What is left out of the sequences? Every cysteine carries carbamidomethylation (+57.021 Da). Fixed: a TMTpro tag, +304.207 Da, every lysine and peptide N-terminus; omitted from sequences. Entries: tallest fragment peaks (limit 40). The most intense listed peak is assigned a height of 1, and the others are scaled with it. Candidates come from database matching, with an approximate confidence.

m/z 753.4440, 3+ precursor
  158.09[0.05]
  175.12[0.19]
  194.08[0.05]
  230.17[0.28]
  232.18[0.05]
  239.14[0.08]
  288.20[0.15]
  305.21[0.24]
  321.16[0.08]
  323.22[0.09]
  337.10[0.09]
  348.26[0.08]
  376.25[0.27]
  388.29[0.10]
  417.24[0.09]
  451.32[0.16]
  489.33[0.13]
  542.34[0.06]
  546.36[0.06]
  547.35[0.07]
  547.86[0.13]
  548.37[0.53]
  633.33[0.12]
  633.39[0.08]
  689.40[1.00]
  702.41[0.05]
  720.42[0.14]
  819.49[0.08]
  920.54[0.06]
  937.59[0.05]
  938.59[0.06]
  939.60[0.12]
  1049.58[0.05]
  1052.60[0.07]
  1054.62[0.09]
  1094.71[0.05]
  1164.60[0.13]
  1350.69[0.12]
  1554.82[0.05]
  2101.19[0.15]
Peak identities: 451.32 (y(1) +K) | 548.37 (y(2) +P) | 1094.71 (y(4) +NK) | 547.86 (y(4)^2+) | 376.25 (b(1) +A) | 489.33 (b(2) +L) | 546.36 (b(3) +G) | 633.39 (b(4) +S) | 720.42 (b(5) +S) | 819.49 (b(6) +V) | 920.54 (b(7) +T) | 1049.58 (b(8) +E) | 1164.60 (b(9) +N[Deamidated]) | 702.41 (b(5)-H2O) | 348.26 (a(1)) | 305.21 (cleaved tag)
Possible peptides:
- ALGSSVTEN[Deamidated]NKPK [99%]
Monoisotopic mass: 2257.3099 Da | Precursor mass error: +0.1 ppm | Explained intensity: 41% | Protein: Transport and Golgi organization protein 1 homolog (Mia3, Q8BI84) | Position in protein: 546-558 | Protein's organism: Mus musculus | Residues the ladder does not order: N10-K11

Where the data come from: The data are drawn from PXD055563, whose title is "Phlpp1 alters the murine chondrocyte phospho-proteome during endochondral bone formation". The sample comes from Mus musculus. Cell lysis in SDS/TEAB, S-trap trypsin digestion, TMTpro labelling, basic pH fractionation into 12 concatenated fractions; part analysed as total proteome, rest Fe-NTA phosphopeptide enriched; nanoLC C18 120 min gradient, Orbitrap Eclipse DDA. Sample details: material: chondrocytes; extract: total protein (unenriched); fraction: 09. The peptides come from proteins digested with trypsin.